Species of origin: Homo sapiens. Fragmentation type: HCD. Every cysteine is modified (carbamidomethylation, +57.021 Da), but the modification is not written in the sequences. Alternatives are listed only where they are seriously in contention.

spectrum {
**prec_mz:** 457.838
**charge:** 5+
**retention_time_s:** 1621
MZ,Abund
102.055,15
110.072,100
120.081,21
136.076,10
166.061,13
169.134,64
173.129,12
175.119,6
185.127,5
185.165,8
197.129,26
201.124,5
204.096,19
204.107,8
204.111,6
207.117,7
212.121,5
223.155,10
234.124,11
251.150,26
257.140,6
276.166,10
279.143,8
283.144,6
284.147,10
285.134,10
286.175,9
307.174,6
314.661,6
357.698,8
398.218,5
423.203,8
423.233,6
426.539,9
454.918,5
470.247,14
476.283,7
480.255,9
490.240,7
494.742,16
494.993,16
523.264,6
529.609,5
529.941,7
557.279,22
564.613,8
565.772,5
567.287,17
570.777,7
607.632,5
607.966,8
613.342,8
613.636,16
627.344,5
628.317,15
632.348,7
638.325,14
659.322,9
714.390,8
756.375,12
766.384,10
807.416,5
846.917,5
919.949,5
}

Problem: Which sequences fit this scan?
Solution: PVLHFYVRPSGHEGAAPGHTR, probability 99%

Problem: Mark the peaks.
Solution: 102.055 E immonium | 110.072 H immonium | 120.081 F immonium | 136.076 Y immonium | 169.134 a2 | 175.119 y1 | 197.129 b2 | 207.117 y3++ | 223.155 int(LH-CO) | 251.150 int(LH) | 257.140 int(HF-CO) | 276.166 y2 | 285.134 int(HF) | 398.218 int(LHF) | 470.247 y4 | 564.613 y16+++ | 613.636 y17+++ | 627.344 b11++ | 638.325 y6 | 659.322 y18+++ | 756.375 y15-NH3++ | 766.384 y8 | 919.949 y17++